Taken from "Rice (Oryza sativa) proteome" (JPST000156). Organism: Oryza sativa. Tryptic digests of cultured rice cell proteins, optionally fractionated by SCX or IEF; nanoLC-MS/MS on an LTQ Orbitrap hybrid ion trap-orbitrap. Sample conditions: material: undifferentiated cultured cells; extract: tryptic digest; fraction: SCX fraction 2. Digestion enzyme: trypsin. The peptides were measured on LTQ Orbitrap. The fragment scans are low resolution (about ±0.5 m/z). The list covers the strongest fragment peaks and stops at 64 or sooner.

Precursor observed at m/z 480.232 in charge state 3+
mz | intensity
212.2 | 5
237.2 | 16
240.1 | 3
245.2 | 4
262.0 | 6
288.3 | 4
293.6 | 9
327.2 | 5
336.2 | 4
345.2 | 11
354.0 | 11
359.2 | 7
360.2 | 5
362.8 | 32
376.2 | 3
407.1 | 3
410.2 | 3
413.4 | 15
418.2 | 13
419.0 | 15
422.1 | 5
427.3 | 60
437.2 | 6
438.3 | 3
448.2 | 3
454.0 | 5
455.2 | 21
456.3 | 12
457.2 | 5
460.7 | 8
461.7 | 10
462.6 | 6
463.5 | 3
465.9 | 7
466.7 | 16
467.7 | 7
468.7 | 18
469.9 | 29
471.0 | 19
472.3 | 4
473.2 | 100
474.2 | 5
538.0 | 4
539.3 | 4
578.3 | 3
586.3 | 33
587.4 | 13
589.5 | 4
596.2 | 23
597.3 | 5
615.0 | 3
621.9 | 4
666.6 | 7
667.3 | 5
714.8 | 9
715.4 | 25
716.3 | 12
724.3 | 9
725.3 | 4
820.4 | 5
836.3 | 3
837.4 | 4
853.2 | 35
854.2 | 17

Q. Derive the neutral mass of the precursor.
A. A neutral mass of 1437.674 Da follows from (m/z − 1.00728) × 3.

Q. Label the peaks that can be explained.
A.
376.2	y3
473.2	y4
586.3	y5
293.6	y5²⁺
715.4	y6
596.2	b5
724.3	b6
362.8	b6²⁺
853.2	b7
427.3	b7²⁺
359.2	y3-NH3
455.2	y4-H2O
413.4	y7-H2O²⁺
836.3	b7-NH3
418.2	b7-H2O²⁺
237.2	b2 or y4²⁺
474.2	y4 M+1
587.4	y5 M+1
597.3	b5 M+1
716.3	y6 M+1
725.3	b6 M+1
854.2	b7 M+1

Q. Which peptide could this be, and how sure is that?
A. VHTEEQELPNDK (confidence 99%)

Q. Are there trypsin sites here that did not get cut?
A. None.